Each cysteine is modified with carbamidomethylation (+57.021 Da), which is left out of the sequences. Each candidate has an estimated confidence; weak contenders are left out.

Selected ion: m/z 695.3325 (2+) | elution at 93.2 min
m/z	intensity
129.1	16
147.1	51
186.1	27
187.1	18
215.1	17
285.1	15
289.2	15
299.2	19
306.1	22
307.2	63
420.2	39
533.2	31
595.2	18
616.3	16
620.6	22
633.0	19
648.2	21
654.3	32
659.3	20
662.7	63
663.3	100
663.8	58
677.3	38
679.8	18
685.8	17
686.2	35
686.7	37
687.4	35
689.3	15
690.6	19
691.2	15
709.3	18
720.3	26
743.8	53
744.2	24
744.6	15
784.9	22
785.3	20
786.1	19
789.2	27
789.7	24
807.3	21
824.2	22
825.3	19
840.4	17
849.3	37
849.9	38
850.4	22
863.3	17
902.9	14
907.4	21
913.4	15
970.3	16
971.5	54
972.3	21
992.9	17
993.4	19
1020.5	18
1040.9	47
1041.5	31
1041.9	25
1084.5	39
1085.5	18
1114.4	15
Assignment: TGM[+15.9949]LM[+15.9949]QYLLCK, probability 0.99
Molecular formula: C59H100N14O18S3; Calculated monoisotopic mass: 1388.6502 Da; Precursor error: +0.2 ppm; Bond coverage: 7 of 10; Source protein: Melanoma-associated antigen B4 (Mageb4, A2A9R3); Location: 115-125; Protein's organism: Mus musculus; Precursor neutral mass: 1388.650 Da; Residues the ladder does not order: T1-G2, M5-Y7
Fragment assignments: 147.1 [y1]; 307.2 [y2]; 420.2 [y3]; 533.2 [y4]; 971.5 [y7]; 1084.5 [y8]; 616.3 [y9(2+)]; 306.1 [b3]; 970.3 [b8]; 129.1 [y1-18]; 807.3 [y6-17]; 677.3 [b6-17]; 840.4 [b7-17]; 686.7 [parent-18(2+)]; 972.3 [y7 isotope]; 1085.5 [y8 isotope]

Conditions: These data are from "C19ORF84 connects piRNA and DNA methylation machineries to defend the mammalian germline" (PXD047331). organism=Mus musculus. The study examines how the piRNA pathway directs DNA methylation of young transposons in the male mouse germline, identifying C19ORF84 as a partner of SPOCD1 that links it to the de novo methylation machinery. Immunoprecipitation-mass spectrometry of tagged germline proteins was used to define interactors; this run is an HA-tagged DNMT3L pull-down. The peptides result from digestion with trypsin. Precursors were fragmented using HCD; instrument: Orbitrap Fusion Lumos. Expect fragment mass errors of up to 0.5 m/z.